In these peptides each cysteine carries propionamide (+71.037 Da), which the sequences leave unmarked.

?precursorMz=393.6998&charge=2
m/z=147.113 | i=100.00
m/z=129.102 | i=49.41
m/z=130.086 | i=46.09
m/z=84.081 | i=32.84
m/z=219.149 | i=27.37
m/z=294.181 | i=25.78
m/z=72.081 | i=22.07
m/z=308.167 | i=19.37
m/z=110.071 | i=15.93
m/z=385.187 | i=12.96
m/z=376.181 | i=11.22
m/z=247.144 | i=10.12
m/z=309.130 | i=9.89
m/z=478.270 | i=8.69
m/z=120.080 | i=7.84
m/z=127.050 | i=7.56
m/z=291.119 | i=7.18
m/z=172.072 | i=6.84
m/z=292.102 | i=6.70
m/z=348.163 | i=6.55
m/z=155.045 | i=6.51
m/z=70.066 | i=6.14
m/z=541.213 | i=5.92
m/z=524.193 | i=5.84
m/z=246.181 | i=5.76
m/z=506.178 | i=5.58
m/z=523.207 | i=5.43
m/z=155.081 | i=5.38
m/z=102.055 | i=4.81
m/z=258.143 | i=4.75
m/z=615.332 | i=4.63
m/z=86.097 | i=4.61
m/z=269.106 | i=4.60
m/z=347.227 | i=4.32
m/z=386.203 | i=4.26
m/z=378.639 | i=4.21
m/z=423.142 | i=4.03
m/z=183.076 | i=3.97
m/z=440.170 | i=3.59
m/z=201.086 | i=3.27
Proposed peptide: GNHMTVK (confidence 99%)
Calculated monoisotopic mass: 785.3854 Da | Mass error: -0.5 ppm | Matched intensity: 73% | Cleavages seen: 5 of 6 | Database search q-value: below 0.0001 | Protein: Retinol-binding protein 5 (RBP5, P82708) | Residues: 47-53 | Order taken from the database: G1-N2
Explained peaks: 147.113 [y1]; 246.181 [y2]; 347.227 [y3]; 478.270 [y4]; 615.332 [y5]; 308.167 [y5 2+]; 172.072 [b2]; 309.130 [b3]; 440.170 [b4]; 541.213 [b5]; 129.102 [y1-H2O]; 130.086 [y1-NH3]; 155.045 [b2-NH3]; 291.119 [b3-H2O]; 292.102 [b3-NH3]; 423.142 [b4-NH3]; 523.207 [b5-H2O]; 524.193 [b5-NH3]; 385.187 [precursor-NH3 2+]; 269.106 [int HM]; 72.081 [immonium V]; 84.081 [immonium K-NH3]; 110.071 [immonium H]

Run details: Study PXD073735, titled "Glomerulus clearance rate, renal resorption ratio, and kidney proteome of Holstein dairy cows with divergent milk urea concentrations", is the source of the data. The origin of the sample is Bos taurus. Digestion enzyme: trypsin. The instrument used was Q Exactive HF.